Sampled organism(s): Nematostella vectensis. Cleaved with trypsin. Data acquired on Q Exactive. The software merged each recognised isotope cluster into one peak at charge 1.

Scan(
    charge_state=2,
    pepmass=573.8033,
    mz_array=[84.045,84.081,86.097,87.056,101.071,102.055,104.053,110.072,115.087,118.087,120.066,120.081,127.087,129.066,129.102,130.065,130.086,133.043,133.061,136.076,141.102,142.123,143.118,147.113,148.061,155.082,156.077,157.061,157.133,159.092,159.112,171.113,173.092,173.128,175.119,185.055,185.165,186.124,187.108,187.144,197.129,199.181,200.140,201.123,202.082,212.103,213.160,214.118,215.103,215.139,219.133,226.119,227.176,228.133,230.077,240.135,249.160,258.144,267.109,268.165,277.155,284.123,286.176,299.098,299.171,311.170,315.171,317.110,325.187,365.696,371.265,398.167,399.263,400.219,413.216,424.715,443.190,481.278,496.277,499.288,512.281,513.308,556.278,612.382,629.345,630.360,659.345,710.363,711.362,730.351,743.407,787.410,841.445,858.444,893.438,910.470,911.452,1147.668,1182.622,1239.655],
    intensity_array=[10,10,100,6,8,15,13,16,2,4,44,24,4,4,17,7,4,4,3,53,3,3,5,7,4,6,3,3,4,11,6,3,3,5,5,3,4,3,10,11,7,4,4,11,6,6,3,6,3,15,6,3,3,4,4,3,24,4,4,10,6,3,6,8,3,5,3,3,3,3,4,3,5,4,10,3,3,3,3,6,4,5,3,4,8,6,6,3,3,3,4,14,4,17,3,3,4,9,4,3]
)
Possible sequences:
1. ITAINVNDSVT 99%
Precursor mass error: -0.7 ppm
Intensity explained: 37%
Bonds covered: 8 of 10
Organism: Nematostella vectensis
Observed mass: 1145.592 Da
Specificity: one end was not made by the enzyme
Assignments: 86.097 immonium L/I, 87.056 immonium N, 102.055 y1-H2O, 120.066 y1, 187.144 a2, 197.129 b2-H2O, 201.123 y2-H2O, 215.139 b2, 219.133 y2, 268.165 b3-H2O, 286.176 b3, 299.098 int(NDS-H2O), 299.171 int(AIN), 317.110 int(NDS), 371.265 a4, 399.263 b4, 400.219 int(TAIN), 443.190 int(NVND), 496.277 b5-NH3, 513.308 b5, 612.382 b6, 841.445 b8, 910.470 b9-H2O, 911.452 b9-NH3